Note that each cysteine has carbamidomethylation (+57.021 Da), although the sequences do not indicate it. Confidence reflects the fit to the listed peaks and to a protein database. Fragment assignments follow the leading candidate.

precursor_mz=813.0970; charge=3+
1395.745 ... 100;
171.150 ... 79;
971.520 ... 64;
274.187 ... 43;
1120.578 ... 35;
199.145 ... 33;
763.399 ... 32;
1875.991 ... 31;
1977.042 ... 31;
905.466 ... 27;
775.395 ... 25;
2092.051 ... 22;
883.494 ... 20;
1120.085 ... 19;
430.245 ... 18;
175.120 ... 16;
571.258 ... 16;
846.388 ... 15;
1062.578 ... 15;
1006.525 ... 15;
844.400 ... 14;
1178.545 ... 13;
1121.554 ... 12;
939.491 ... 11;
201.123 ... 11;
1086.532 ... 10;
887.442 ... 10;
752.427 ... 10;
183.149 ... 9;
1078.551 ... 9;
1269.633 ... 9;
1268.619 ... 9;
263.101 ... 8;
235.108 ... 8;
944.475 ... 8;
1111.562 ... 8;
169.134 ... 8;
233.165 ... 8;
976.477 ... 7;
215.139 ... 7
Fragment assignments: y1 at 175.120, y2 at 274.187, y7 at 775.395, y9 at 971.520, y10 at 1086.532, y13 at 1395.745, y17 at 1875.991, y18 at 1977.042, y19 at 2092.051, y20++ at 1120.085, b2 at 199.145, b8 at 905.466, y20-NH3++ at 1111.562, a2 at 171.150, FD-CO internal at 235.108, FD internal at 263.101, y20++ M+1 at 1120.578
Top hit: VVFDTPVFHPLVDPVSGELDVR, 99%
Modifications: none | Molecular formula: C113H173N27O33 | Calculated mass: 2436.2689 Da | Precursor mass error: +0.1 ppm | Intensity explained: 66% | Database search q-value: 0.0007 | Source protein: AKT-interacting protein (aktip, Q7ZYX1) | Protein positions: 141-162 | Observed mass: 2436.269 Da

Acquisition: Sample: Danio rerio. Conditions of this sample: material: regenerating mandible tissue. Proteolysis: trypsin. The experiment used Q Exactive HF as its mass spectrometer. Peaks come from MaxQuant's processed lists, in which most multiply charged fragments are given as 1+.